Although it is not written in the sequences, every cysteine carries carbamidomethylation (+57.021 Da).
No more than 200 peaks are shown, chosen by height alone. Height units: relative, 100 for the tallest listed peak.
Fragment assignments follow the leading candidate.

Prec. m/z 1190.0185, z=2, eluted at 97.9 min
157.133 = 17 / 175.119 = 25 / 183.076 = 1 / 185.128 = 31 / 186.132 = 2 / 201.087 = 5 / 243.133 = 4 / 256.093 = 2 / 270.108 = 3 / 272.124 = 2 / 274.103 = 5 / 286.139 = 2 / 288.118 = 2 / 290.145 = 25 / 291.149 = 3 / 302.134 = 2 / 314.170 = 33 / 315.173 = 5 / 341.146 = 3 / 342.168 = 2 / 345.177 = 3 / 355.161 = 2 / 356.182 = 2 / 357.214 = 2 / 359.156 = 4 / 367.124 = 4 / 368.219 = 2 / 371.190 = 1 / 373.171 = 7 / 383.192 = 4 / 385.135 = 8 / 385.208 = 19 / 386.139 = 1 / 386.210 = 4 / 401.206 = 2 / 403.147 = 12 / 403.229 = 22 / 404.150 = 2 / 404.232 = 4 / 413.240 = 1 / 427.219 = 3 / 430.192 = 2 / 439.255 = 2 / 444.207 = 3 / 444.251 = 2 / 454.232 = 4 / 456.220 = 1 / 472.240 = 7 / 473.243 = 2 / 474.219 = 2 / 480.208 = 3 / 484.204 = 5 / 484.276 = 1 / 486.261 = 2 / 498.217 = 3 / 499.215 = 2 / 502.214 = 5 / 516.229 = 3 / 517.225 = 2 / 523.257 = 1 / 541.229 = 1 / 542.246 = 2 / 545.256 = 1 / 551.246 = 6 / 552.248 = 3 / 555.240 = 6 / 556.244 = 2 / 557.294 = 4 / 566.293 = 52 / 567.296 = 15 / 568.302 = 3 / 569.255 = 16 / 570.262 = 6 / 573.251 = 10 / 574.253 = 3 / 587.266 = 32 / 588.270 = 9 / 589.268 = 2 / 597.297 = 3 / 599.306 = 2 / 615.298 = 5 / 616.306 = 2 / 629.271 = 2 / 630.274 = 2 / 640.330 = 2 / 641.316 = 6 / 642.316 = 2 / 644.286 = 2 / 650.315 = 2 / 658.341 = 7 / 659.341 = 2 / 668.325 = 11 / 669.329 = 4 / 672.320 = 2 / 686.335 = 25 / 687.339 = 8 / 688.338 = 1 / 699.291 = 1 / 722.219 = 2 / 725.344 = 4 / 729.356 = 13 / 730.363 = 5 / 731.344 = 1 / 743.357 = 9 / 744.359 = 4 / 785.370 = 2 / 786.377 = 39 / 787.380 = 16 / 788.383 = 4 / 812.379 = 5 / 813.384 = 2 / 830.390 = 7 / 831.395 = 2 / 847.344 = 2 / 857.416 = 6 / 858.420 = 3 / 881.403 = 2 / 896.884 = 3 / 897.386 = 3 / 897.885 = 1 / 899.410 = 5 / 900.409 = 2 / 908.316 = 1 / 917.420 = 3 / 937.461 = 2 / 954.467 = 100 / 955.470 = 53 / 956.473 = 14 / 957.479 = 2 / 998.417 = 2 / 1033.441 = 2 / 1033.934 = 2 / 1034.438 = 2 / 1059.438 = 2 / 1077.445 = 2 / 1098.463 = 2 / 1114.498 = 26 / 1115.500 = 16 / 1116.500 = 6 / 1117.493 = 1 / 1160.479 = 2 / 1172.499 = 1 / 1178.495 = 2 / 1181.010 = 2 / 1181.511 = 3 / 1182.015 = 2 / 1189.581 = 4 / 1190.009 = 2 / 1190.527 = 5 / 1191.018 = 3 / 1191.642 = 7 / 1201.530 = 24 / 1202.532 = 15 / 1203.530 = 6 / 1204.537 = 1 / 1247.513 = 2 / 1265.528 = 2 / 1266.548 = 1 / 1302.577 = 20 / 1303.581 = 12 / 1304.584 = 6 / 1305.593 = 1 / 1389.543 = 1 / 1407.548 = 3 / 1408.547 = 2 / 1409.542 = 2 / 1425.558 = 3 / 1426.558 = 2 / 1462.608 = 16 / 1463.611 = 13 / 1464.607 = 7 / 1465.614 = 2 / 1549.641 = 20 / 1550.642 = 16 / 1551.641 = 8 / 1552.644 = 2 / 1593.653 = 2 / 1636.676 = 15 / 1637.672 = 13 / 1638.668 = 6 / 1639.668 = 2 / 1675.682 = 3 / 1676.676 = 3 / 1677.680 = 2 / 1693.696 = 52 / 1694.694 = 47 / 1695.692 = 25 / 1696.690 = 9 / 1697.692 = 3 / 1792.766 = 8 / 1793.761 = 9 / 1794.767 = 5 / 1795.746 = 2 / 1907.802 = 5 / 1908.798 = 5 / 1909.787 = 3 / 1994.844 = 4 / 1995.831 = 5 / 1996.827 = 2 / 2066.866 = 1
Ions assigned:
- y1 +R, 175.12
- y2 +D, 290.15
- y3 +I, 403.23
- y4 +Y, 566.29
- y5 +Y, 729.36
- y6 +G, 786.38
- y7 +A, 857.42
- y8 +P, 954.47
- y9 +C, 1114.50
- y10 +S, 1201.53
- y11 +T, 1302.58
- y12 +C, 1462.61
- y13 +S, 1549.64
- y14 +S, 1636.68
- y15 +G, 1693.70
- y15^2+, 847.34
- y16 +V, 1792.77
- y16^2+, 896.88
- y17 +D, 1907.80
- y19^2+ +AS, 1033.44
- b2 +AL, 185.13
- b3 +E, 314.17
- b4 +A, 385.21
- b5 +S, 472.24
- b6 +D, 587.27
- b7 +V, 686.34
- b8 +G, 743.36
- b9 +S, 830.39
- b10 +S, 917.42
- b11 +C, 1077.45
- b12 +T, 1178.50
- b13 +S, 1265.53
- b14 +C, 1425.56
- b16 +PA, 1593.65
- y15-18, 1675.68
- y15-17, 1676.68
- b5-18, 454.23
- b6-18, 569.26
- b7-18, 668.33
- b8-18, 725.34
- b9-18, 812.38
- b10-18, 899.41
- b11-18, 1059.44
- b12-18, 1160.48
- b13-18, 1247.51
- b14-18, 1407.55
- a2, 157.13
- a4, 357.21
- a7, 658.34
- p-18^2+, 1181.01
- p-17^2+, 1181.51
- p^2+, 1190.01
- int. EA-18, 183.08
- int. EA, 201.09
- int. LE, 243.13
- int. ASD-18, 256.09
- int. EAS-18, 270.11
- int. DVG, 272.12
- int. ASD, 274.10
- int. EAS, 288.12
- int. SDV, 302.13
- int. SDVG, 359.16
- int. ASDV, 373.17
- int. LEAS, 401.21
- int. EASD, 403.15
- int. PAGYY, 552.25
- int. YYID, 555.24
- b2 M+1, 186.13
- y2 M+1, 291.15
- b3 M+1, 315.17
- b4 M+1, 386.21
- int. EASD M+1, 404.15
- y3 M+1, 404.23
- b5 M+1, 473.24
- int. YYID M+1, 556.24
- y4 M+1, 567.30
- y4 M+2, 568.30
- b6-18 M+1, 570.26
- b6 M+1, 588.27
- b6 M+2, 589.27
- a7 M+1, 659.34
- b7-18 M+1, 669.33
- b7 M+1, 687.34
- b7 M+2, 688.34
- y5 M+1, 730.36
- b8 M+1, 744.36
- y6 M+1, 787.38
- y6 M+2, 788.38
- b9-18 M+1, 813.38
- b9 M+1, 831.40
- y7 M+1, 858.42
- y16^2+ M+1, 897.39
- y16^2+ M+2, 897.89
- b10-18 M+1, 900.41
- y8 M+1, 955.47
- y8 M+2, 956.47
- y8 M+3, 957.48
- y19^2+ M+1, 1033.93
- y19^2+ M+2, 1034.44
- y9 M+1, 1115.50
- y9 M+2, 1116.50
- p-17^2+ M+1, 1182.02
- y10 M+1, 1202.53
- y10 M+2, 1203.53
- y10 M+3, 1204.54
- y11 M+1, 1303.58
- y11 M+2, 1304.58
- y11 M+3, 1305.59
- b14-18 M+1, 1408.55
- b14-18 M+2, 1409.54
- b14 M+1, 1426.56
- y12 M+1, 1463.61
- y12 M+2, 1464.61
- y12 M+3, 1465.61
- y13 M+1, 1550.64
- y13 M+2, 1551.64
- y13 M+3, 1552.64
- y14 M+1, 1637.67
- y14 M+2, 1638.67
- y14 M+3, 1639.67
- y15-17 M+1, 1677.68
- y15 M+1, 1694.69
- y15 M+2, 1695.69
- y15 M+3, 1696.69
- y16 M+1, 1793.76
- y16 M+2, 1794.77
- y17 M+1, 1908.80
- y17 M+2, 1909.79
Possible peptides: {"ALEASDVGSSCTSCPAGYYIDR": 0.99}
Elemental formula: C98H151N27O38S2
Calculated mass: 2378.0155 Da
Error: +2.9 ppm
Matched intensity: 87%
Stretches of unproven order: A1-L2

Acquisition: The sample is from Homo sapiens. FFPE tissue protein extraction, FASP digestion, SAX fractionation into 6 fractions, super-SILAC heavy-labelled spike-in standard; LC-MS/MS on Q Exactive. Experimental condition: material: prostate tissue, FFPE radical prostatectomy; extract: whole cell protein extract, FASP digest; method: super-SILAC spike-in, SAX fractionation, Q Exactive. For these spectra the fragmentation method was HCD.